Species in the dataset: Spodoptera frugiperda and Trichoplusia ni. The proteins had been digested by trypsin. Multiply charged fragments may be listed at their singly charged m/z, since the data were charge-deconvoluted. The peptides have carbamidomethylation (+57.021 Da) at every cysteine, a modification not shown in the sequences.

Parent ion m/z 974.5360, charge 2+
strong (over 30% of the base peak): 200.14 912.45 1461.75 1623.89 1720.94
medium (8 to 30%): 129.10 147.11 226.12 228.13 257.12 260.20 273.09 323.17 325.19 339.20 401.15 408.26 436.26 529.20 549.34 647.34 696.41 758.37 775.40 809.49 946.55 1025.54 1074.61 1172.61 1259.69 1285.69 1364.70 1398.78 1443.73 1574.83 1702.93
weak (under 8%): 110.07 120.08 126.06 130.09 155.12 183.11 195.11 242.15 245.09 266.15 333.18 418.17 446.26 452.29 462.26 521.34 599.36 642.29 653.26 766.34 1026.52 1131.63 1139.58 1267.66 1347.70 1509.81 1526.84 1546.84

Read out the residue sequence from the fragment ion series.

The neutral mass is 1947.057 Da for the 2+ precursor at m/z 974.5360.

With water plus a proton (19.018) as the starting point, the y ladder from the C-terminus reads:
y1 147.11: +128.09 = K
y2 260.20: +113.09 = L/I
y4 462.26: +202.06 = a gap consistent with A + M, or D + S
y6 647.34: +185.08 = a gap consistent with A + N, or G + Q
y7 775.40: +128.06 = Q
y8 912.45: +137.05 = H
y9 1025.54: +113.09 = L/I
y10 1172.61: +147.07 = F
y11 1285.69: +113.08 = L/I
y12 1398.78: +113.09 = L/I
y13 1526.84: +128.06 = Q
y14 1623.89: +97.05 = P
y15 1720.94: +97.05 = P
Intact peptide (MH+) less the final y ion: 227.12 = a gap consistent with A + R, or L/I + N, or Q + V

b series, reading in from the N-terminus, initial value a proton (1.007):
b2 228.13: +227.12 = a gap consistent with A + R, or L/I + N, or Q + V
b3 325.19: +97.06 = P

The steps fix [227.12]PPQLLFLHQ[185.08][202.06]LK, where a mass stands for residues that they leave open. Read L as L or I.

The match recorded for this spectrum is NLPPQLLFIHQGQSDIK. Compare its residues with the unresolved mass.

227.12: NL, 227.127 by calculation
185.08: GQ, 185.080 by calculation
202.06: SD, 202.059 by calculation
Calculated mass 1947.058 Da; observed 1947.057 Da.

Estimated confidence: firm
Peak assignments: {"y1": 147.11, "y2": 260.20, "y4": 462.26, "y6": 647.34, "y7": 775.40, "y8": 912.45, "y9": 1025.54, "y10": 1172.61, "y11": 1285.69, "y12": 1398.78, "y13": 1526.84, "y14": 1623.89, "y15": 1720.94, "b2": 228.13, "b3": 325.19, "y1-H2O": 129.10, "y1-NH3": 130.09, "y7-NH3": 758.37, "y13-NH3": 1509.81, "y15-H2O": 1702.93, "a2": 200.14, "internal-PP": 195.11, "internal-PQ": 226.12, "internal-QL": 242.15, "internal-PPQ": 323.17, "internal-PQL": 339.20, "internal-LPPQ": 436.26, "internal-PQLL": 452.29, "internal-PPQLL": 549.34, "internal-PQLLF": 599.36, "internal-PPQLLF": 696.41, "H immonium": 110.07, "F immonium": 120.08}